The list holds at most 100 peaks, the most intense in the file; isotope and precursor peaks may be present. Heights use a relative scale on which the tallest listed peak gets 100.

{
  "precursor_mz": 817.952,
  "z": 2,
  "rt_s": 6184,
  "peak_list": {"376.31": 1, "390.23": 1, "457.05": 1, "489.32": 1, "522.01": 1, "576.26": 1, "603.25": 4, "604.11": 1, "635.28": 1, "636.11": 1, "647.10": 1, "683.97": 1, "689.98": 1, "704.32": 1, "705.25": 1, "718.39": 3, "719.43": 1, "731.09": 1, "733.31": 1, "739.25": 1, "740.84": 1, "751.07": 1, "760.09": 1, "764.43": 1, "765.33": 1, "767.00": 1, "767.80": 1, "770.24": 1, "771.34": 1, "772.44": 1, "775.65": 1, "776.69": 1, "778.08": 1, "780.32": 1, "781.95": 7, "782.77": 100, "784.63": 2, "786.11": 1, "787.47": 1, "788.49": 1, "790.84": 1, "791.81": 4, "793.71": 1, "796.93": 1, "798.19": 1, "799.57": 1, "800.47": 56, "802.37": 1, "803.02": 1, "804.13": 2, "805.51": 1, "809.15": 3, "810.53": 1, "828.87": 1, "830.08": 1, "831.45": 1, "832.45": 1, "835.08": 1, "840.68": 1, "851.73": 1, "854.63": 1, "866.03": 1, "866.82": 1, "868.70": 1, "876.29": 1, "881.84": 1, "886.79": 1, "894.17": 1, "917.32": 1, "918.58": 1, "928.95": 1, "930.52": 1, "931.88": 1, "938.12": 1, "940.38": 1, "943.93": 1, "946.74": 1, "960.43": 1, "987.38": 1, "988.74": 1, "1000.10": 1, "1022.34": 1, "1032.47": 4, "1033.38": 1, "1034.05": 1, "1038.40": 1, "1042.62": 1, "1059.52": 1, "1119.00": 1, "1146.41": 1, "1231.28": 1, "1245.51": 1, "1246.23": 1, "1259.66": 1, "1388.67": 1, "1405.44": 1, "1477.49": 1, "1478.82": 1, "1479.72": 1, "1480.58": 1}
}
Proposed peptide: (+229.16)-C(+57.02)WEVIDNIK(+229.16) [0.90]
Mods: a TMT 6/10/11-plex tag on the N-terminus, carbamidomethylation on C1 and a TMT 6/10/11-plex tag on K9
Molecular formula: C68[13C]8H121N15[15N]2O20S
Matched intensity: 8%
Bond coverage: 3 of 8
From protein: FSD1-like protein (Fsd1l, Q8BYN5)
Position in protein: 218-226
Species: Mus musculus
Stretches of unproven order: C1-V4, N7-K9
Assigned peaks: [(603.25, "y3"), (604.11, "y3 isotope"), (718.39, "y4"), (719.43, "y4 isotope"), (804.13, "b4"), (809.15, "parent-H2O++"), (1032.47, "b6"), (1033.38, "b6 isotope")]

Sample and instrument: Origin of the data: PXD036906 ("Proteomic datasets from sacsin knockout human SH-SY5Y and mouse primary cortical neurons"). This sample is of Mus musculus origin. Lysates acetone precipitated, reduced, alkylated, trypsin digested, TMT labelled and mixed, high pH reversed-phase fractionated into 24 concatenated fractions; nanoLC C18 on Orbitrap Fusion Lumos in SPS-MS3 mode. The protease used was trypsin. The experiment used CID for fragmentation. Fragment m/z values are accurate only to about 0.5.